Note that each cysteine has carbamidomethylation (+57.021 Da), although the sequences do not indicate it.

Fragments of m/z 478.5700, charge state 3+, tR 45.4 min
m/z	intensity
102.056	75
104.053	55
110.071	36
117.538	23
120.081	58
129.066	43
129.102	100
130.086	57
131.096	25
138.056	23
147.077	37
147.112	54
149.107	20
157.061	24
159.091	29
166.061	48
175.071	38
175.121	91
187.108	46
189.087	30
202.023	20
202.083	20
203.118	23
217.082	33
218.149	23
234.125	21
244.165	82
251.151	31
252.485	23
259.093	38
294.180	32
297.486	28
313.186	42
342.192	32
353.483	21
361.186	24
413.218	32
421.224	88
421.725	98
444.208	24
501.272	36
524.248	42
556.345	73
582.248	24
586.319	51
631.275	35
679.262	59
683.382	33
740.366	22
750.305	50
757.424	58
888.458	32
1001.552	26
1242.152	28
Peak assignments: 147.112 -> y1 +K, 244.165 -> y2 +P, 556.345 -> y5 +PSK, 757.424 -> y7 +NS, 888.458 -> y8 +M, 1001.552 -> y9 +I, 501.272 -> y9²⁺, 175.071 -> b2 +SS, 129.102 -> y1-H2O, 130.086 -> y1-NH3, 313.186 -> y6-H2O²⁺, 157.061 -> b2-H2O, 147.077 -> a2, 102.056 -> E immonium, 104.053 -> M immonium
Candidate: SSEEIMNSPSKPK
Est. probability: 99%
Mods: none; Elemental formula: C59H100N16O23S; Theoretical neutral mass: 1432.6868 Da; Intensity explained: 36%; Bonds covered: 7 of 12; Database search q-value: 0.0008; Source protein: phosphoribosylformylglycinamidine synthase (LOC112283428, A0A2K1KEY3); Position in protein: 1144-1156; Taxon: Physcomitrium patens; Neutral mass: 1432.688 Da; Residues whose order the peaks leave open: N7-S8, P9-K11

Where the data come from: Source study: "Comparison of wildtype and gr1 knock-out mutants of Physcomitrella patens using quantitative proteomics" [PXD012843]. Species: Physcomitrium patens. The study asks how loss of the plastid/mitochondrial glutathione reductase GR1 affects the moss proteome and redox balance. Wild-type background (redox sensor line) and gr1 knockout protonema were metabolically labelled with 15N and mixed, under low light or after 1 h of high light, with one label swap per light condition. The protease used was trypsin. Spectra were recorded on Q Exactive using HCD fragmentation.